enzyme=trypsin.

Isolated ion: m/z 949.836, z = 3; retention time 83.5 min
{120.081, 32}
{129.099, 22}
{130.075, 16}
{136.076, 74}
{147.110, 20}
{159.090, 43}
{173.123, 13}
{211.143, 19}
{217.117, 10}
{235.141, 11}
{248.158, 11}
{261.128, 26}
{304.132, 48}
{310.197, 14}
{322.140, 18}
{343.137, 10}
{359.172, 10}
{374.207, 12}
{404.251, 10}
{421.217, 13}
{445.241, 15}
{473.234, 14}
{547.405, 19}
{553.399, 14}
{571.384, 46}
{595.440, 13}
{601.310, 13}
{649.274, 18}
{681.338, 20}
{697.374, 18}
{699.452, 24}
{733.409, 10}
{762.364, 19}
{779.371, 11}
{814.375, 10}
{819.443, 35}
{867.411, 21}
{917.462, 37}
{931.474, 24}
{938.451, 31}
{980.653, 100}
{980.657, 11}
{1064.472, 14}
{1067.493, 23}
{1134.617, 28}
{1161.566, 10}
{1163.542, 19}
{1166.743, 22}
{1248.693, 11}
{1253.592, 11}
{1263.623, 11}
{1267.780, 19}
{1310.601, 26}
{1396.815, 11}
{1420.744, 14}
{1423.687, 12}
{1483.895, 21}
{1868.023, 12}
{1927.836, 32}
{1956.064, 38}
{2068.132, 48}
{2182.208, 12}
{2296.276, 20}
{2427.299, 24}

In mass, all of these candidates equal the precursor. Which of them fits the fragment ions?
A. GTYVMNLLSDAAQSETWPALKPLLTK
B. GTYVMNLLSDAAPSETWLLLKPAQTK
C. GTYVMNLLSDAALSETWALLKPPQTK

Option A: GTYVMNLLSDAAQSETWPALKPLLTK. The counts of b and y ions that match are 13 for A, 8 for B and 8 for C.

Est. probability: 99%
Fragment matches: {"136.076": "immonium Y", "147.110": "y1+", "159.090": "immonium W", "248.158": "y2+", "304.132": "b3-H2O+", "322.140": "b3+", "359.172": "MNL internal", "571.384": "y5+", "649.274": "b6-NH3+", "762.364": "b7-NH3+", "779.371": "b7+", "980.653": "y9+", "1166.743": "y10+", "1267.780": "y11+", "1396.815": "y12+", "1956.064": "y18+", "2182.208": "y20+", "2296.276": "y21+", "2427.299": "y22+"}
Probable second peptide in the scan: YPIVSIEDPFAEDDWEAWSHFYK [z=3] - b3+ 374.207, y5+ 681.338, y6+ 867.411, b8+ 917.462, y7+ 938.451, y8+ 1067.493, y15+ 1927.836